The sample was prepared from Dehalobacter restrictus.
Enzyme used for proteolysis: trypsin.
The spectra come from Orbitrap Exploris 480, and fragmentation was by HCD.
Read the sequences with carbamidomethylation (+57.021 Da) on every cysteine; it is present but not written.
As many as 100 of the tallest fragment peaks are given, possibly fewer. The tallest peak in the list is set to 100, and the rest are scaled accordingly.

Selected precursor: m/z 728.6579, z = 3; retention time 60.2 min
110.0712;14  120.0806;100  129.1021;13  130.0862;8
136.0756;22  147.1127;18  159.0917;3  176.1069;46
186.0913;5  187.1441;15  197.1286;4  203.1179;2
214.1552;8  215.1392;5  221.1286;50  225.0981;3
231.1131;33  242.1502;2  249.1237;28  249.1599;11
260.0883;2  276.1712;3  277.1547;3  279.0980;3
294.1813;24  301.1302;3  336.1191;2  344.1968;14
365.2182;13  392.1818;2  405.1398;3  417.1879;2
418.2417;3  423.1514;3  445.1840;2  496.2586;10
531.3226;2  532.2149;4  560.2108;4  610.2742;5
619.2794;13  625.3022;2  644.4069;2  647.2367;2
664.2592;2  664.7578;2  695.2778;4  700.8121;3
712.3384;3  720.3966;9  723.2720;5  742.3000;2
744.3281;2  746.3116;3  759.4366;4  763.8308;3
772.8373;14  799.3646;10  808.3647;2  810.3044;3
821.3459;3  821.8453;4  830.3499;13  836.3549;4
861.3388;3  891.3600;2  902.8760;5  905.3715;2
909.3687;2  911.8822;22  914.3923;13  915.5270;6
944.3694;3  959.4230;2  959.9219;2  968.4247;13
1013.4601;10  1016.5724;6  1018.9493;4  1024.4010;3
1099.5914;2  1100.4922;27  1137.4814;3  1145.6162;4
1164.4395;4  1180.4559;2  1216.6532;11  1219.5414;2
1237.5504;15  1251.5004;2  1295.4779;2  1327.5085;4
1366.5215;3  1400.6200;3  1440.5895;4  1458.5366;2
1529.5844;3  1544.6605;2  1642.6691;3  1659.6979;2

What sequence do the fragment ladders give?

Precursor: m/z 728.6579; charge: 3+; neutral mass: 2182.952 Da.

Starting from water plus a proton (19.018), the y series reads from the C-terminus:
y1 147.1127: +128.0949 = K
y2 294.1813: +147.0686 = F
y3 365.2182: +71.0369 = A
y4 496.2586: +131.0404 = M
y5 625.3022: +129.0436 = E
y6 712.3384: +87.0362 = S
y7 799.3646: +87.0262 = S
y8 914.3923: +115.0277 = D
y9 1013.4601: +99.0678 = V
y10 1100.4922: +87.0321 = S
y11 1237.5504: +137.0582 = H
y12 1400.6200: +163.0696 = Y
y14 1544.6605: +144.0405 = a gap that may be G + S (this step gives no order)
y15 1659.6979: +115.0374 = D
Beyond the last y ion, up to the whole peptide (MH+): 524.26 = a gap, not read here

Combined: <524.26>D<144.0405>YHSVDSSEMAFK. These steps give only the mass of each gap.

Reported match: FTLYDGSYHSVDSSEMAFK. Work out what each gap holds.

Gap 524.26 -> FTLY (524.263)
Gap 144.0405 -> GS (144.053)
The whole peptide comes to 2182.952 Da, against 2182.952 measured.

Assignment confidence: high, 99%
Fragment annotation: 110.07 imm. H | 120.08 imm. F | 129.10 y1-18 | 130.09 y1-17 | 136.08 imm. Y | 147.11 y1 | 187.14 int(TL-28) | 197.13 int(TL-18) | 215.14 int(TL) | 221.13 a2 | 225.10 int(HS) | 231.11 b2-18 | 249.12 b2 | 260.09 int(DGS) | 276.17 y2-18 | 277.15 y2-17 | 279.10 int(YD) | 294.18 y2 | 301.13 int(YH) | 336.12 int(YDG) | 344.20 b3-18 | 365.22 y3 | 392.18 int(LYD) | 423.15 int(YDGS) | 445.18 int(GSYH) | 496.26 y4 | 610.27 y11-18^2 | 619.28 y11^2 | 625.30 y5 | 700.81 y12^2 | 712.34 y6 | 744.33 y13^2 | 763.83 y14-18^2 | 772.84 y14^2 | 799.36 y7 | 821.35 y15-18^2 | 821.85 y15-17^2 | 830.35 y15^2 | 902.88 y16-18^2 | 911.88 y16^2 | 914.39 y8 | 959.42 y17-18^2 | 959.92 y17-18^2 iso1 | 968.42 y17^2 | 1013.46 y9 | 1018.95 y18^2 | 1100.49 y10 | 1219.54 y11-18 | 1237.55 y11 | 1400.62 y12 | 1544.66 y14 | 1642.67 y15-17 | 1659.70 y15
Probably mixed in: QIAETGVDIISVGR/2 at m/z 729.40, with 242.15 b2 | 418.24 y4 | 531.32 y5 | 644.41 y6 | 759.44 y7 | 915.53 y9 | 1016.57 y10 | 1145.62 y11 | 1216.65 y12